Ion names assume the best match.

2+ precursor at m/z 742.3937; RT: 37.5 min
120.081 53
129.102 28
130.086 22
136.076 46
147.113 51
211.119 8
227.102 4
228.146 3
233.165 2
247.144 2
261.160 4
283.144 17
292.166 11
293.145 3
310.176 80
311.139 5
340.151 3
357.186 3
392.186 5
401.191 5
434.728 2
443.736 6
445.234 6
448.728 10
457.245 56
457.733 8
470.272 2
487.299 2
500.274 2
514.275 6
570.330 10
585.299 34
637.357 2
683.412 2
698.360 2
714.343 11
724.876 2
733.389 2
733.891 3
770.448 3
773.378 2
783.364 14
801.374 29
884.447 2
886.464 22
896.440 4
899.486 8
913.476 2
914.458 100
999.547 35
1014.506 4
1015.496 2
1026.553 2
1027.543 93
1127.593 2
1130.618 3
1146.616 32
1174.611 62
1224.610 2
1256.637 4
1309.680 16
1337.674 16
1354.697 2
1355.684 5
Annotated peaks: {"147.11": "y1 +K", "310.18": "y2 +Y", "457.25": "y3 +F", "570.33": "y4 +I", "683.41": "y5 +L", "770.45": "y6 +S", "899.49": "y7 +E", "1014.51": "y8 +D", "1127.59": "y9 +I", "1256.64": "y10 +E", "228.15": "b2 +AR", "357.19": "b3 +E", "470.27": "b4 +I", "585.30": "b5 +D", "714.34": "b6 +E", "801.37": "b7 +S", "401.19": "b7++", "914.46": "b8 +L", "457.73": "b8++", "1027.54": "b9 +I", "514.28": "b9++", "1174.61": "b10 +F", "1337.67": "b11 +Y", "129.10": "y1-H2O", "130.09": "y1-NH3", "292.17": "y2-H2O", "698.36": "y11-NH3++", "211.12": "b2-NH3", "783.36": "b7-H2O", "392.19": "b7-H2O++", "896.44": "b8-H2O", "448.73": "b8-H2O++", "773.38": "a7", "886.46": "a8", "999.55": "a9", "1146.62": "a10", "1309.68": "a11", "733.39": "prec-H2O++", "233.17": "IF-CO internal", "261.16": "IF internal", "283.14": "FY-CO internal", "311.14": "FY internal", "120.08": "imm(F)", "136.08": "imm(Y)", "733.89": "prec-H2O++ isotope"}
Peptide matches:
- AREIDESLIFYK [high]
Mods: none | Molecular formula: C68H106N16O21 | Calculated mass: 1482.7718 Da | Mass error: +0.7 ppm | Backbone bonds with an ion: 10 of 11 | Observed mass: 1482.773 Da | Order taken from the database: A1-R2

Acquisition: Sample conditions: run type: standard. MS2 fragmentation method: HCD. These are synthetic peptides, not a digest.